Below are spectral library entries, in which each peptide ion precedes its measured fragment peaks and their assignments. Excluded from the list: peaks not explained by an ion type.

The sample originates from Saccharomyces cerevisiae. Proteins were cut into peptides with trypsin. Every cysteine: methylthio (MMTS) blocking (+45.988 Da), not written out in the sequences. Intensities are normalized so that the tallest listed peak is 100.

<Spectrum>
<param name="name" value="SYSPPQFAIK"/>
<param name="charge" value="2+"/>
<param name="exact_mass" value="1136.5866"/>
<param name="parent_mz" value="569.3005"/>
<masses>101.071 120.081 129.103 130.087 136.076 147.113 223.109 251.104 338.135 352.213 400.739 444.224 478.304 541.278 606.363 654.367 703.419 800.472 887.502</masses>
<heights>9.0 28.5 35.8 16.9 71.6 33.4 100.0 41.7 6.3 5.3 30.4 5.0 6.2 9.6 4.8 9.6 42.6 43.9 32.3</heights>
<label>"immonium Q" "immonium F" "y1-H2O" "y1-NH3" "immonium Y" "y1" "a2" "b2" "b3" "y6++" "y7++" "internal PQFA" "y4" "internal PPQFA" "y5" "internal PPQFAI" "y6" "y7" "y8"</label>
</Spectrum>
Confidence: 0.99

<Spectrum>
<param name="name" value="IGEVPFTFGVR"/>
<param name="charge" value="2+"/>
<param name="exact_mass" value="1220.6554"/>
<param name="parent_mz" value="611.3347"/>
<masses>102.055 120.081 143.119 171.114 175.120 286.142 300.157 326.171 371.232 399.229 412.229 579.323 649.337 726.396 823.449 922.514 1108.592</masses>
<heights>20.7 65.6 6.4 22.9 12.7 11.1 41.2 4.3 7.6 4.8 10.1 9.2 5.2 8.3 100.0 9.4 15.5</heights>
<label>"immonium E" "immonium F" "a2" "b2" "y1" "internal GEV" "b3" "internal EVP" "a4" "b4" "y7++" "y5" "internal PFTFGV" "y6" "y7" "y8" "y10"</label>
</Spectrum>
Confidence: 0.99

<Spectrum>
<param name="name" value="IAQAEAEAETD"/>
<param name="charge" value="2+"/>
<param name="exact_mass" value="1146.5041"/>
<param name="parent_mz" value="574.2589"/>
<masses>101.071 102.055 134.045 157.134 185.129 217.083 235.094 271.143 272.126 302.137 312.121 313.187 330.134 346.126 384.225 401.171 417.161 513.273 546.208 567.285 584.306 617.249 713.352 784.386 817.317</masses>
<heights>24.4 37.6 43.9 18.5 19.4 21.0 100.0 8.6 14.8 4.9 11.6 20.5 6.1 8.2 11.3 12.5 19.6 15.1 6.7 4.2 13.7 5.0 23.5 16.1 7.9</heights>
<label>"immonium Q" "immonium E" "y1" "a2" "b2" "y2-H2O" "y2" "internal AQA" "internal AEA" "internal AET" "internal EAE-H2O" "b3" "internal EAE" "y3-H2O" "b4" "internal AEAE" "y4-H2O" "b5" "y5-H2O" "b6-NH3" "b6" "y6-H2O" "b7" "b8" "y8-H2O"</label>
</Spectrum>
Confidence: 0.99